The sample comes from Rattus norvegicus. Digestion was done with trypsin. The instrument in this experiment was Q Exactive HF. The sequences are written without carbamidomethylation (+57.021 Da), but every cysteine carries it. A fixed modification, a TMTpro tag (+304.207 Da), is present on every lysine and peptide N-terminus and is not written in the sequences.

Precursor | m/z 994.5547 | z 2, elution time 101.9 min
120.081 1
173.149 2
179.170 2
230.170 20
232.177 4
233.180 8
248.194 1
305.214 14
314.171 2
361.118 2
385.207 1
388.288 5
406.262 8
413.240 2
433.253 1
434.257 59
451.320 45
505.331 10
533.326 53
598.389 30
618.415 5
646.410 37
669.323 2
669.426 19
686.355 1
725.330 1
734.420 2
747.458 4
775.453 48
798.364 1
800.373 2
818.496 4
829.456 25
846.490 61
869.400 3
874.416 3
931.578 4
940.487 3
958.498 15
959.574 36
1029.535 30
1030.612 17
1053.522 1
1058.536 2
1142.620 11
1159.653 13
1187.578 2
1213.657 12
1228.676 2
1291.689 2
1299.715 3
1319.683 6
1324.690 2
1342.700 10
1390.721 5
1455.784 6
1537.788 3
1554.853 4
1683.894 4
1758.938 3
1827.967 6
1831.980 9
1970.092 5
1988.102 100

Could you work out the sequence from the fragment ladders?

Precursor record: m/z 994.5547 | charge 2+ | neutral mass 1987.095 Da.

y series, C-terminal end first, starting from the mass of water plus a proton (19.018):
y1 451.320: +432.302 = K(+304.21)
y2 598.389: +147.069 = F
y3 669.426: +71.037 = A
y4 829.456: +160.030 = C(+57.02)
y5 958.498: +129.042 = E
y6 1029.535: +71.037 = A
y7 1142.620: +113.085 = L/I
y8 1213.657: +71.037 = A
y9 1342.700: +129.043 = E
y10 1455.784: +113.084 = L/I
y11 1554.853: +99.069 = V
Between the last y ion and the whole peptide (MH+): 433.25 = E with the terminal +304.21

We read the b series from the N-terminus, starting from a proton (1.007):
b1 434.257: +433.250 = E with the terminal +304.21
b2 533.326: +99.069 = V
b3 646.410: +113.084 = L/I
b4 775.453: +129.043 = E
b5 846.490: +71.037 = A
b6 959.574: +113.084 = L/I
b7 1030.612: +71.038 = A
b8 1159.653: +129.041 = E
b9 1319.683: +160.030 = C(+57.02)
b10 1390.721: +71.038 = A
b11 1537.788: +147.067 = F
The gap from the last b ion to the whole peptide (MH+, less water) is 432.30, which corresponds to K(+304.21)

Peptide: EVIEAIAECAFK | calculated mass: 1987.095 Da. The mass differences alone cannot distinguish L from I.

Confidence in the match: 0.99
Fragment matches:
* 120.081 = immonium F
* 305.214 = whole tag
* 314.171 = internal-IEA
* 361.118 = internal-AEC
* 385.207 = internal-EAIA
* 406.262 = a(1)
* 413.240 = internal-VIEA
* 434.257 = b(1)
* 451.320 = y(1)
* 505.331 = a(2)
* 533.326 = b(2)
* 598.389 = y(2)
* 618.415 = a(3)
* 646.410 = b(3)
* 669.426 = y(3)
* 747.458 = a(4)
* 775.453 = b(4)
* 818.496 = a(5)
* 829.456 = y(4)
* 846.490 = b(5)
* 931.578 = a(6)
* 940.487 = y(5)-H2O
* 958.498 = y(5)
* 959.574 = b(6)
* 1029.535 = y(6)
* 1030.612 = b(7)
* 1142.620 = y(7)
* 1159.653 = b(8)
* 1213.657 = y(8)
* 1291.689 = a(9)
* 1319.683 = b(9)
* 1324.690 = y(9)-H2O
* 1342.700 = y(9)
* 1390.721 = b(10)
* 1455.784 = y(10)
* 1537.788 = b(11)
* 1554.853 = y(11)
* 1988.102 = precursor